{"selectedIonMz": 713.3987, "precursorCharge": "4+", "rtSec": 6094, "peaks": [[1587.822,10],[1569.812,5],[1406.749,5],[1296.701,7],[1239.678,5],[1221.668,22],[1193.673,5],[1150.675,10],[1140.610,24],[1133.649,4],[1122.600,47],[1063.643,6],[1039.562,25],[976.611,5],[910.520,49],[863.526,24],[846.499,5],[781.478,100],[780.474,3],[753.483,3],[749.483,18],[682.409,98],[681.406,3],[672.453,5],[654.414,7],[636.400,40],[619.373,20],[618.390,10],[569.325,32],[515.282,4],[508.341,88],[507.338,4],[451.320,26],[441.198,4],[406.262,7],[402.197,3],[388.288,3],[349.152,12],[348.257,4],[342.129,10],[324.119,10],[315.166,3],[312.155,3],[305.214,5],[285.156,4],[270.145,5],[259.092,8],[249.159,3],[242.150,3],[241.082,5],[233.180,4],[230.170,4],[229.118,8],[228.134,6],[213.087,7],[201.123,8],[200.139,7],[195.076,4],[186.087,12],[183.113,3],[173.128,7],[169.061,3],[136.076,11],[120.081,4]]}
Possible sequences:
  (tmtpro)-TYIVEETVGQYLSSINLQGK(tmtpro)	very strong, 99%
Elemental formula: C116[13C]14H210N26[15N]4O40
Monoisotopic mass: 2849.5672 Da
Mass error: -0.5 ppm
Intensity explained: 90%
Bond coverage: 18 of 19
Measured neutral mass: 2849.566 Da
Ion assignments: 136.076 Imm-Y, 173.128 int TV-CO, 183.113 int TV-H2O, 186.087 int GQ, 200.139 int IN-CO, 201.123 int TV, 228.134 int IN, 229.118 int VE, 241.082 int EE-H2O, 242.150 int LQ, 259.092 int EE, 285.156 int VGQ, 305.214 tag ion, 315.166 int SIN, 349.152 int GQY, 402.197 int SSIN, 406.262 b1+, 451.320 y1+, 508.341 y2+, 569.325 b2+, 618.390 y3-H2O+, 619.373 y3-NH3+, 636.400 y3+, 654.414 a3+, 682.409 b3+, 749.483 y4+, 753.483 a4+, 781.478 b4+, 846.499 y5-NH3+, 863.526 y5+, 910.520 b5+, 976.611 y6+, 1039.562 b6+, 1063.643 y7+, 1122.600 b7-H2O+, 1133.649 y8-NH3+, 1140.610 b7+, 1150.675 y8+, 1221.668 b8-H2O+, 1239.678 b8+, 1296.701 b9+, 1406.749 b10-H2O+, 1569.812 b11-H2O+, 1587.822 b11+

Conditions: Organism of origin: Rattus norvegicus. Sample details: material: hippocampus; time: aged (70 weeks old at start); tmt mix: ethanol gavage and water gavage rats; fraction: 14. Enzyme: trypsin. Spectrometer: Q Exactive HF.